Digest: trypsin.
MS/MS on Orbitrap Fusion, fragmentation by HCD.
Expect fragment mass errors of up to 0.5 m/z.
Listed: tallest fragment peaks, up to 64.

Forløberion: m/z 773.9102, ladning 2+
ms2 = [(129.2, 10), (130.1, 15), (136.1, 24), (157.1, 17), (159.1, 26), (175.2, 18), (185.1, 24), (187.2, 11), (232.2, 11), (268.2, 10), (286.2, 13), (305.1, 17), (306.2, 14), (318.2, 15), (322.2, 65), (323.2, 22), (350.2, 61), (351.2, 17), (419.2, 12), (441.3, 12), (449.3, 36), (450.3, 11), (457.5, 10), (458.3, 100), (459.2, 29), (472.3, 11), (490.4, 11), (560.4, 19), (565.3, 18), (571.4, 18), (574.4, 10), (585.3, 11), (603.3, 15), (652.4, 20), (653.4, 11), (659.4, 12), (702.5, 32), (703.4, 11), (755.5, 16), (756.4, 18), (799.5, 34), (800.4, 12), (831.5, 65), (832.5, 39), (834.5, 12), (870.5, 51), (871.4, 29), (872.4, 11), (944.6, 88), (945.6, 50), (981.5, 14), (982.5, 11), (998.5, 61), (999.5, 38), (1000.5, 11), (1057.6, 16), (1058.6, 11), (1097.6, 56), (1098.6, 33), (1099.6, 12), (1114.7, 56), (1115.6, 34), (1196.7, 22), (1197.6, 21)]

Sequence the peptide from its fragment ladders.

The precursor at m/z 773.9102, charge 2+, has a neutral mass of 1545.806 Da.

y series, read from the C-terminus, starting from water plus a proton (19.018):
y1 175.2: +156.2 = R
y3 458.3: +283.1 = a mass that would fit P + W
y4 571.4: +113.1 = L/I
y5 702.5: +131.1 = M
y6 831.5: +129.0 = E
y7 944.6: +113.1 = L/I
y8 1057.6: +113.0 = L/I
y9 1114.7: +57.1 = G
Remainder from the last y ion to MH+: 432.1 = a stretch that the mass alone does not identify

b series, reading in from the N-terminus, initial value a proton (1.007):
b2 185.1: +184.1 = a mass that would fit A + L/I, or P + S
b3 286.2: +101.1 = T
b5 490.4: +204.2 = a mass that would fit C + T, or F + G, or G + M(+15.99)
b6 603.3: +112.9 = L/I

b 286.2 plus y 1114.7 differs from the neutral mass plus two protons by 146.9 = possibly F, or M(+15.99)

Together the steps give {184.1}T{146.9}GLLEML{283.1}R, with each open stretch written as its mass. L = Leu or Ile.

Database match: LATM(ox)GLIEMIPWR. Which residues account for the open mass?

- LA: calculated 184.121, observed 184.1
- M(ox): calculated 147.035, observed 146.9
- PW: calculated 283.132, observed 283.1
Total: 1545.805 Da calculated, 1545.806 Da from the precursor.

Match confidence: 99%
Interpreted peaks: 157.1 is a2 or y1-18, 159.1 is imm W, 175.2 is y1, 185.1 is b2, 268.2 is b3-18, 286.2 is b3, 441.3 is y3-17, 458.3 is y3, 459.2 is y3 isotope, 472.3 is b5-18, 490.4 is b5, 571.4 is y4, 585.3 is b6-18, 603.3 is b6, 702.5 is y5, 703.4 is y5 isotope, 831.5 is y6, 832.5 is y6 isotope, 944.6 is y7, 945.6 is y7 isotope, 1057.6 is y8, 1058.6 is y8 isotope, 1097.6 is y9-17, 1098.6 is y9-17 isotope, 1114.7 is y9, 1115.6 is y9 isotope